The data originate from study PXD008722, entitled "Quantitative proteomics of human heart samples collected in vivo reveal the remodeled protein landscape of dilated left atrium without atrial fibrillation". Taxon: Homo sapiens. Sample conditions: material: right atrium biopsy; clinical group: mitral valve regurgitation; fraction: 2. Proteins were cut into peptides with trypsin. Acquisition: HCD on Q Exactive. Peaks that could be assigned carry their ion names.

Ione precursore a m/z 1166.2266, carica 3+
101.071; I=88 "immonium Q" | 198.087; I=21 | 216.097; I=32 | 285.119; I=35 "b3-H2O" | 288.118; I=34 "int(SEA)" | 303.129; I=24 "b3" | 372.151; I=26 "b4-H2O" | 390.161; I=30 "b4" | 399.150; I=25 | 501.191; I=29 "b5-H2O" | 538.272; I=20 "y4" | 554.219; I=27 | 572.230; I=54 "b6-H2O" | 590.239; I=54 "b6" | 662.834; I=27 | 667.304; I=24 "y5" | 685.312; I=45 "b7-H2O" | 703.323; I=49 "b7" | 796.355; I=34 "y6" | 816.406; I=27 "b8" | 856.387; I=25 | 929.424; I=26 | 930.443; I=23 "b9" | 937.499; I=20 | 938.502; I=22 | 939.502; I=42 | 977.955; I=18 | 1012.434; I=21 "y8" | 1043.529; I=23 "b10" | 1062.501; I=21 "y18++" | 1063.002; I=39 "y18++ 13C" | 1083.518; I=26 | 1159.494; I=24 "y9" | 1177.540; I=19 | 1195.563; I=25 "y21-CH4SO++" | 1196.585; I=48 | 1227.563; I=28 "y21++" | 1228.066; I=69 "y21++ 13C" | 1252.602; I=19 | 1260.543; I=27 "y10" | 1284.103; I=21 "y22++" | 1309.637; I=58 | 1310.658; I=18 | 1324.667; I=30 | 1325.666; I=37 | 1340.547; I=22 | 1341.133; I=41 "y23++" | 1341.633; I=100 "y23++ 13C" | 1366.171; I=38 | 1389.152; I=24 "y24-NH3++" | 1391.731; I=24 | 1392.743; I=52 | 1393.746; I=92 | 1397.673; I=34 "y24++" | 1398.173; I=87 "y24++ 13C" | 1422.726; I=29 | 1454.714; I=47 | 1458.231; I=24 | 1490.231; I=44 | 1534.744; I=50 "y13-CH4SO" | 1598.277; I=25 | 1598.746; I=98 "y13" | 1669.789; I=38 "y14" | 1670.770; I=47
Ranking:
* SSQSEALLNITNN(deam)GIHFAPLQTFTDEEMM(ox)IK 45%
* SSQSEALLNITNN(deam)GIHFAPLQTFTDEEM(ox)MIK 35%
* SSQSEALLNITN(deam)NGIHFAPLQTFTDEEM(ox)MIK 5%
The peaks do not settle the modification site.
Protein match: Short/branched chain specific acyl-CoA dehydrogenase, mitochondrial (ACADSB, P45954); Residues: 35-65; Protein's organism: Homo sapiens; Measured neutral mass: 3495.658 Da